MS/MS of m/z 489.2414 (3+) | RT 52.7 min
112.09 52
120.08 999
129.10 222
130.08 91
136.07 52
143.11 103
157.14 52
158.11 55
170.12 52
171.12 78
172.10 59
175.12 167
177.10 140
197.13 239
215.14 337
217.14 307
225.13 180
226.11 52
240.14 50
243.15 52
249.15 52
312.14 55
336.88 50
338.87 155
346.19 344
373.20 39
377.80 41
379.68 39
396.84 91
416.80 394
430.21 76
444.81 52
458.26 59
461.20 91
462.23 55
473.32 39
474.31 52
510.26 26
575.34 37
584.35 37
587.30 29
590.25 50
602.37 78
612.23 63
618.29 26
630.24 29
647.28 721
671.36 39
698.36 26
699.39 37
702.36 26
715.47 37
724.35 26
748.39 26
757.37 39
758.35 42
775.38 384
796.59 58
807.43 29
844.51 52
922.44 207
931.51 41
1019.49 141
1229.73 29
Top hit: ELGFPFKGEDGNR (0.99)
Calculated monoisotopic mass: 1464.6997 Da
Explained intensity: 53%
Taxon: Corynebacterium glutamicum
Neutral mass: 1464.702 Da
Stretches of unproven order: E1-F4, G11-N12
Interpreted peaks:
112.09 52 unassigned
120.08 999 F immonium
129.10 222 unassigned
130.08 91 unassigned
136.07 52 unassigned
143.11 103 unassigned
157.14 52 unassigned
158.11 55 unassigned
170.12 52 unassigned
171.12 78 internal LG
172.10 59 unassigned
175.12 167 y1
177.10 140 unassigned
197.13 239 unassigned
215.14 337 a2
217.14 307 unassigned
225.13 180 b2-H2O
226.11 52 unassigned
240.14 50 unassigned
243.15 52 unassigned
249.15 52 unassigned
312.14 55 unassigned
336.88 50 unassigned
338.87 155 unassigned
346.19 344 y3
373.20 39 unassigned
377.80 41 unassigned
379.68 39 y7-NH3^2
396.84 91 unassigned
416.80 394 unassigned
430.21 76 unassigned
444.81 52 unassigned
458.26 59 unassigned
461.20 91 y4
462.23 55 unassigned
473.32 39 unassigned
474.31 52 unassigned
510.26 26 y9^2
575.34 37 unassigned
584.35 37 unassigned
587.30 29 unassigned
590.25 50 y5
602.37 78 unassigned
612.23 63 unassigned
618.29 26 unassigned
630.24 29 y6-NH3
647.28 721 y6
671.36 39 unassigned
698.36 26 unassigned
699.39 37 unassigned
702.36 26 unassigned
715.47 37 unassigned
724.35 26 unassigned
748.39 26 unassigned
757.37 39 y7-H2O
758.35 42 y7-NH3
775.38 384 y7
796.59 58 unassigned
807.43 29 unassigned
844.51 52 unassigned
922.44 207 y8
931.51 41 unassigned
1019.49 141 y9
1229.73 29 unassigned

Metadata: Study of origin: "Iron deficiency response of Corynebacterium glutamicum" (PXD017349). This sample is of Corynebacterium glutamicum ATCC 13032 origin. Sample details: strain: ATCC 13032; genotype: wild type; material: cells; medium: glucose minimal medium; time: late exponential phase; treatment: regular iron; dose: 36 µM iron. enzyme=trypsin. MS instrument: TripleTOF 6600.